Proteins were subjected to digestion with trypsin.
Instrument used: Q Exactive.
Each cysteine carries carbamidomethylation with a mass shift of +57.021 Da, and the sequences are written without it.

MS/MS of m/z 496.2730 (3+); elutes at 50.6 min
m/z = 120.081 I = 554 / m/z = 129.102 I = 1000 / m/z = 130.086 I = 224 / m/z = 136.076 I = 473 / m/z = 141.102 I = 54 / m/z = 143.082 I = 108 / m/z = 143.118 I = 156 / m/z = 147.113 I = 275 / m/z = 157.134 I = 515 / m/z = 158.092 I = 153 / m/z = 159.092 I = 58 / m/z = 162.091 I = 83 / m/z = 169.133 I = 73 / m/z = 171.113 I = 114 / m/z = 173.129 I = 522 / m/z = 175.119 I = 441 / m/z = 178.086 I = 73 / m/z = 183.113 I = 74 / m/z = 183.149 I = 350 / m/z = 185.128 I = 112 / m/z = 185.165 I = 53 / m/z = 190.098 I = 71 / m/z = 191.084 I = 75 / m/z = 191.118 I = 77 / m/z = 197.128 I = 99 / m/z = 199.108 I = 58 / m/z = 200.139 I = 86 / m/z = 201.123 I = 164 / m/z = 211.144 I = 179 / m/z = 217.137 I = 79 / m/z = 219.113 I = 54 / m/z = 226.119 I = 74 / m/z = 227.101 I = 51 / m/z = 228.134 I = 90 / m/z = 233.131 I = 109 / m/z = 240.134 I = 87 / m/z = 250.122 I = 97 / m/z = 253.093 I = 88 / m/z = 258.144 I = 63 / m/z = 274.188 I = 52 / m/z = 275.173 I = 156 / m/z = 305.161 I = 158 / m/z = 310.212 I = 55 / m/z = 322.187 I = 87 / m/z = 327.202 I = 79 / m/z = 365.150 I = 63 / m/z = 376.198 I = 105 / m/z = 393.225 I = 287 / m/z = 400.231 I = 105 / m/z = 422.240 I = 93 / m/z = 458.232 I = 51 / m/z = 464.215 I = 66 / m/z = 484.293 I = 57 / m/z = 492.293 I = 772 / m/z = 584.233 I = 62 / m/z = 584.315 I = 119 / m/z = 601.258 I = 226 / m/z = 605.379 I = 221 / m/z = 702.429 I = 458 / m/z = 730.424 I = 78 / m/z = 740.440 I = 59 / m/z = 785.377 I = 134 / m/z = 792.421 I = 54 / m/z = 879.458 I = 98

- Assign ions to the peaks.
  120.081 = F immonium, 157.134 = a2+, 158.092 = y1-NH3+, 175.119 = y1+, 185.128 = b2+, 305.161 = y2-NH3+, 310.212 = internal PIV, 322.187 = y2+, 376.198 = y3-NH3+, 393.225 = y3+, 400.231 = y7-H2O++, 492.293 = y4+, 605.379 = y5+, 702.429 = y6+, 785.377 = b7+

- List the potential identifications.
  AIKNNEDPIVAFR - high, 99%

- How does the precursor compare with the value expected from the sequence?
  The theoretical m/z is 496.2719, which gives an error of +2.1 ppm.